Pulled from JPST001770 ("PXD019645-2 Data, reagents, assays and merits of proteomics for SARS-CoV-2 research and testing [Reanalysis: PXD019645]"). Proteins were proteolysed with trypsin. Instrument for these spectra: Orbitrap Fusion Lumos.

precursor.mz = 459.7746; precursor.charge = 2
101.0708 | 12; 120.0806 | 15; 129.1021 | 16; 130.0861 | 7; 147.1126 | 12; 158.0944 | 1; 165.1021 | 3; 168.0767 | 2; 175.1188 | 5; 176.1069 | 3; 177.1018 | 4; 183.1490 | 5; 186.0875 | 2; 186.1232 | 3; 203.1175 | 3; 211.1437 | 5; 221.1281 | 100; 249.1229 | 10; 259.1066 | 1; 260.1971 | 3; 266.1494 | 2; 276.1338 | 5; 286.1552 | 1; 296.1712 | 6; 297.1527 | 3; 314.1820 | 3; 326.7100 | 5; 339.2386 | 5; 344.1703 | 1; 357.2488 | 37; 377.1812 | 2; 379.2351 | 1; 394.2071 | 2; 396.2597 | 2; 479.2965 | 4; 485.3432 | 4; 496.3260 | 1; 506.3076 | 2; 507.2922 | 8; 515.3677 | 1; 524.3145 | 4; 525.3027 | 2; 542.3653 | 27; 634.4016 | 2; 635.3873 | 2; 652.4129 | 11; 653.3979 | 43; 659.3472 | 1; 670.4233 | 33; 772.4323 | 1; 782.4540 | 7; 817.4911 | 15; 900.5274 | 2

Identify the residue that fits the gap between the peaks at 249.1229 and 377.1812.
The gap amounts to 128.0583; the matching residue is glutamine (Q) at residue mass 128.0586.

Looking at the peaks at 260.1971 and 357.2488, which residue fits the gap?
The residue matching the gap of 97.0517 is proline (P), residue mass 97.0528.

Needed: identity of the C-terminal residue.
Lysine, K.

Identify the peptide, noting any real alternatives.
1. TFQGKPIK 99%

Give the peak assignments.
m/z 221.1281: a2
m/z 653.3979: y6-NH3
m/z 357.2488: y3
m/z 670.4233: y6
m/z 542.3653: y5
m/z 129.1021: y1-H2O
m/z 120.0806: imm F
m/z 817.4911: y7
m/z 147.1126: y1
m/z 101.0708: imm Q
m/z 249.1229: b2
m/z 130.0861: y1-NH3
m/z 339.2386: y3-H2O
m/z 183.1490: internal PI-CO
m/z 276.1338: internal FQ
m/z 211.1437: internal PI
m/z 485.3432: y4
m/z 314.1820: internal QGK
m/z 186.1232: internal GK
m/z 260.1971: y2
m/z 396.2597: internal GKPI
m/z 377.1812: b3
m/z 186.0875: internal QG
m/z 772.4323: b7
m/z 659.3472: b6